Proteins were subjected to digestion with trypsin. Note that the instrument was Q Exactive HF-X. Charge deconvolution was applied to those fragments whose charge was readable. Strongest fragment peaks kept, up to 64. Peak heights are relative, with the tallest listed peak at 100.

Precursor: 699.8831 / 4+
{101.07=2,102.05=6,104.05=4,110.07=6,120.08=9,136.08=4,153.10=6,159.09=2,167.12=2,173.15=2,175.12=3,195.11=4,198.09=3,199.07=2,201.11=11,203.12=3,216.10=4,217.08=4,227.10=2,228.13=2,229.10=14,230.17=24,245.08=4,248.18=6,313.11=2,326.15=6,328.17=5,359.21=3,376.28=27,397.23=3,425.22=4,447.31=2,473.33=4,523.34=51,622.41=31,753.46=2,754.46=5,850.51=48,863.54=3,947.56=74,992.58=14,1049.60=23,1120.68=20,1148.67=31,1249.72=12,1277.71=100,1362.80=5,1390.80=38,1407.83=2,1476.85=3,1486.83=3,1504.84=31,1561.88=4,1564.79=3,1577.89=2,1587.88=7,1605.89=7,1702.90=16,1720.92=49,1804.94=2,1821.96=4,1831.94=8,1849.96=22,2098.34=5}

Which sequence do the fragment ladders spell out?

In neutral form, the 4+ precursor at m/z 699.8831 has a mass of 2795.503 Da.

y fragments, read from the C-terminus, starting with one water and one proton (19.018):
y1 376.28: +357.26 = K(+229.16)
y2 523.34: +147.06 = F
y3 622.41: +99.07 = V
y4 753.46: +131.05 = M
y5 850.51: +97.05 = P
y6 947.56: +97.05 = P
y 1804.94: +857.38 = residues left unassigned
Last y -> MH+ (whole peptide): 991.57 = residues left unassigned

b ladder as read from the N-terminus, with a proton (1.007) as the base:
b1 359.21: +358.20 = E with the terminal +229.16
b3 863.54: +504.33 = a gap that fits F + K(+229.16) (order open)
b4 992.58: +129.04 = E
b5 1049.60: +57.02 = G
b6 1148.67: +99.07 = V
b7 1277.71: +129.04 = E
b8 1390.80: +113.09 = L/I
b9 1504.84: +114.04 = N
b10 1605.89: +101.05 = T
b11 1720.92: +115.03 = D
b12 1849.96: +129.04 = E

From these steps alone: (+229.16)-E[gap 504.33]EGVELNTDEPPMVFK(+229.16). Any L could be I.

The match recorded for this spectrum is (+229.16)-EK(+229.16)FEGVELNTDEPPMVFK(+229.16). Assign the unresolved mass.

504.33 Da is K(+229.16)F, whose residues add up to 504.326.
Total: 2795.502 Da calculated, 2795.503 Da from the precursor.

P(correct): 0.99
Fragment annotation: {"376.28": "y1", "523.34": "y2", "622.41": "y3", "753.46": "y4", "850.51": "y5", "947.56": "y6", "1804.94": "y14", "359.21": "b1", "863.54": "b3", "992.58": "b4", "1049.60": "b5", "1148.67": "b6", "1277.71": "b7", "1390.80": "b8", "1504.84": "b9", "1605.89": "b10", "1720.92": "b11", "1849.96": "b12", "1486.83": "b9-H2O", "1587.88": "b10-H2O", "1702.90": "b11-H2O", "1831.94": "b12-H2O", "1120.68": "a6", "1249.72": "a7", "1362.80": "a8", "1476.85": "a9", "1577.89": "a10", "1821.96": "a12", "167.12": "internal PP-CO", "195.11": "internal PP", "198.09": "internal NT-H2O", "199.07": "internal TD-H2O", "201.11": "internal PM-CO", "216.10": "internal NT", "217.08": "internal TD", "227.10": "internal EP", "228.13": "internal LN", "229.10": "internal PM", "245.08": "internal DE", "326.15": "internal PPM", "328.17": "internal PMV", "425.22": "internal PPMV", "102.05": "immonium E", "104.05": "immonium M", "120.08": "immonium F", "230.17": "cleaved tag"}